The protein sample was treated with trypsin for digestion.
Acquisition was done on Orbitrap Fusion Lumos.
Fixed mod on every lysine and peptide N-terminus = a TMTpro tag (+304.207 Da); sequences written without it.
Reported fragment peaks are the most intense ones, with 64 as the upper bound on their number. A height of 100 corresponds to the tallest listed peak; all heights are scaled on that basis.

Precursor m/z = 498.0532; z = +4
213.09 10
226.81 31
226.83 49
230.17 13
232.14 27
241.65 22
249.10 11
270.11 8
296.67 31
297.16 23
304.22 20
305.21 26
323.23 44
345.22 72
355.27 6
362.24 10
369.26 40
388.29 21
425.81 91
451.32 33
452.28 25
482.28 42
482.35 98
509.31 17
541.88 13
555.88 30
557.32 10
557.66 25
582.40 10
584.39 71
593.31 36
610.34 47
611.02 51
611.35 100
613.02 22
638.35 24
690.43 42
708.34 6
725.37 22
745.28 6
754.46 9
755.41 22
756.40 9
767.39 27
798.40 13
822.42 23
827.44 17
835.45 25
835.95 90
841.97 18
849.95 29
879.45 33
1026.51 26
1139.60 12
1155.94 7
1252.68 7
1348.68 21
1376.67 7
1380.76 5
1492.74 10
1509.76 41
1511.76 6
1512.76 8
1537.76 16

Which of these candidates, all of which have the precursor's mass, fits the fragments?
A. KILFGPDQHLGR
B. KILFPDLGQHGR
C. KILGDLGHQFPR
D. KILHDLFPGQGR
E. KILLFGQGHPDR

KILFGPDQHLGR, option A. The number of matched b and y ions is 18 for A, 9 for B, 6 for C, 7 for D and 6 for E.

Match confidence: 99%
Matched peaks: internal-PD 213.09 | y2 232.14 | y4^2+ 241.65 | internal-GPD 270.11 | y5-NH3^2+ 297.16 | cleaved tag 305.21 | y3 345.22 | b1^2+ 369.26 | b2^2+ 425.81 | y4 482.28 | b3^2+ 482.35 | b4^2+ 555.88 | b5^2+ 584.39 | y5-NH3 593.31 | y5 610.34 | b7^2+ 690.43 | y6-NH3 708.34 | y6 725.37 | b8^2+ 754.46 | y7 822.42 | y8 879.45 | y9 1026.51 | y10 1139.60 | y11 1252.68